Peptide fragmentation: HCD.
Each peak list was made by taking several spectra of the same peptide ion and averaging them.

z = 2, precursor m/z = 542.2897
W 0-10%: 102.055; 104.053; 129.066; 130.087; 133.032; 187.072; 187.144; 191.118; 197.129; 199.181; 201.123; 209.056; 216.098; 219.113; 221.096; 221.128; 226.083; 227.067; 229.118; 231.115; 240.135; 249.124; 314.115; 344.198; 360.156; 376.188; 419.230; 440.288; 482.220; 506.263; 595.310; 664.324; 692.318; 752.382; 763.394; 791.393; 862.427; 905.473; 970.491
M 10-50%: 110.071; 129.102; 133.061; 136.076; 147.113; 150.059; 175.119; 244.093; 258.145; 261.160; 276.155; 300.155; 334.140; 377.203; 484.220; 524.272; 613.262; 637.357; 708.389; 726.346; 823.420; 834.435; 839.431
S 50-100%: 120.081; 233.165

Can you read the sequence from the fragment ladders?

The 2+ precursor at m/z 542.2897 corresponds to a neutral mass of 1082.565 Da.

y ladder from the C-terminus, baseline water + proton = 19.018:
y1 147.113: +128.095 = K
y2 276.155: +129.042 = E
y3 377.203: +101.048 = T
y4 524.272: +147.069 = F
y5 637.357: +113.085 = L/I
y6 752.382: +115.025 = D
y7 823.420: +71.038 = A
y8 970.491: +147.071 = F
From: last y ion; to: whole peptide (MH+); difference: 113.08 = L/I

The match is LFADLFTEK (calculated mass 1082.565 Da). The masses do not tell L from I, so that choice is not read from the ladders.

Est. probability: 99%
Marked peaks:
102.055: imm(E)
120.081: imm(F)
129.102: y1-H2O+
130.087: y1-NH3+
147.113: y1+
187.072: internal AD
191.118: internal FA-CO
201.123: internal DL-CO
219.113: internal FA
221.128: internal FT-CO
229.118: internal DL
231.115: internal FT-H2O
233.165: a2+
249.124: internal FT
258.145: y2-H2O+
261.160: b2+
276.155: y2+
300.155: internal ADL
334.140: internal FAD
376.188: internal DLF
377.203: y3+
506.263: y4-H2O+
524.272: y4+
637.357: y5+
752.382: y6+
823.420: y7+
970.491: y8+